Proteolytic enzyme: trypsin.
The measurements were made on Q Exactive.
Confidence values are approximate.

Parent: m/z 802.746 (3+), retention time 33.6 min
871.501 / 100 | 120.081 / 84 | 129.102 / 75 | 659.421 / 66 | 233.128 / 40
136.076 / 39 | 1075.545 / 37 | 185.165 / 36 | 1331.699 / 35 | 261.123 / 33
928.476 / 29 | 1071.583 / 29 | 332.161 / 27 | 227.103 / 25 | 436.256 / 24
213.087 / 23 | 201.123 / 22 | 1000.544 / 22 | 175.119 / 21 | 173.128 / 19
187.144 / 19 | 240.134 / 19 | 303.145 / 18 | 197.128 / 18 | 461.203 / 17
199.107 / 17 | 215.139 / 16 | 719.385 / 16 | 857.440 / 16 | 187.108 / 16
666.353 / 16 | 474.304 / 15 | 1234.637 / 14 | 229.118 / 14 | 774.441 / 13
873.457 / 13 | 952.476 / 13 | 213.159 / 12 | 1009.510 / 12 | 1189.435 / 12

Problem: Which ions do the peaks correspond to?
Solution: {"175.119": "y1 +R", "474.304": "y4 +VIS", "659.421": "y6 +GK", "774.441": "y7 +D", "871.501": "y8 +P", "436.256": "y8^2+", "1000.544": "y9 +E", "1071.583": "y10 +A", "1234.637": "y11 +Y", "1331.699": "y12 +P", "666.353": "y12^2+", "857.440": "b8", "928.476": "b9 +A", "1075.545": "b10 +F", "240.134": "b2-NH3", "120.081": "b2-H2O^2+", "173.128": "internal-IS-CO", "185.165": "internal-VI-CO", "199.107": "internal-EP-CO", "201.123": "internal-IS", "213.087": "internal-PD", "213.159": "internal-VI", "227.103": "internal-EP", "229.118": "internal-ID", "233.128": "internal-PY-CO", "261.123": "internal-PY", "332.161": "internal-PYA", "461.203": "internal-PYAE", "136.076": "Imm-Y"}

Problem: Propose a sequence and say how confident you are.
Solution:
- KQLIDSGDAFPYAEPDGKVISR 99%

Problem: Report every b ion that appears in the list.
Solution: b8, b9 and b10.